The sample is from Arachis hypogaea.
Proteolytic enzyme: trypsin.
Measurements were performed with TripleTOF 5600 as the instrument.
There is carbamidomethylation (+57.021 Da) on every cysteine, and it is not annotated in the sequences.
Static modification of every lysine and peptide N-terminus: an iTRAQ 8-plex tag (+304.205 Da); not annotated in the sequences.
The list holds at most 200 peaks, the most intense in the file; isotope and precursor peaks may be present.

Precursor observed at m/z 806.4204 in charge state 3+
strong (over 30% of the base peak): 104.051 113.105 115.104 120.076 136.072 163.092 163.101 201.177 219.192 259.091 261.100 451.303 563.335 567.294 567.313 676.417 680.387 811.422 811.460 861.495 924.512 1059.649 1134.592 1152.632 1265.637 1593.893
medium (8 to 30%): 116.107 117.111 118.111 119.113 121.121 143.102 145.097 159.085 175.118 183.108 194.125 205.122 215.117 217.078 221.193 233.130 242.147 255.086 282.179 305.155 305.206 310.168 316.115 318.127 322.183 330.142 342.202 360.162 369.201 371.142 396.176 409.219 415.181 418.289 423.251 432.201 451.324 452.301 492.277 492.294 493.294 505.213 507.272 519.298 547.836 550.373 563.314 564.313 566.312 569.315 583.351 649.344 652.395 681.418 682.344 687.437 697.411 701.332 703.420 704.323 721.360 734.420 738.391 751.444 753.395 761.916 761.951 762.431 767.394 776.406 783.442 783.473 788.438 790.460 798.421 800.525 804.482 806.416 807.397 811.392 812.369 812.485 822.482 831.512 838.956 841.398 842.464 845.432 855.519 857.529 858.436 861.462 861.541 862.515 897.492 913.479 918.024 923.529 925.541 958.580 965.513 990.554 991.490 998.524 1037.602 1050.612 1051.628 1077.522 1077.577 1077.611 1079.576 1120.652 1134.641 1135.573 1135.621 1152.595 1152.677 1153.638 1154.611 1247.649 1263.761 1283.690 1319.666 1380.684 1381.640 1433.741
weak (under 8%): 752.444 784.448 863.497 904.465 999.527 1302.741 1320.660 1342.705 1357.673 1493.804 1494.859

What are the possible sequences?
FDLMLLDMGSEGQLAGLFR, 99%

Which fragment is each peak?
imm. M: 104.051
reporter ion: 113.105
reporter ion: 115.104
reporter ion: 116.107
reporter ion: 117.111
reporter ion: 118.111
reporter ion: 119.113
reporter ion: 121.121
y(1): 175.118
y(2)-17: 305.155
y(2): 322.183
int. LLD: 342.202
int. DLM: 360.162
y(4): 492.294
y(5): 563.335
b(2): 567.313
a(3): 652.395
y(6): 676.417
b(3): 680.387
a(4): 783.442
a(4) M+1: 784.448
y(7): 804.482
b(4): 811.422
y(8): 861.495
b(5): 924.512
y(9): 990.554
b(6): 1037.602
y(10): 1077.577
y(11): 1134.592
b(7)-18: 1134.641
b(7): 1152.632
b(7) M+1: 1153.638
y(12): 1265.637
b(8): 1283.690
y(13): 1380.684

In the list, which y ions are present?
y1, y2, y4, y5, y6, y7, y8, y9, y10, y11, y12 and y13.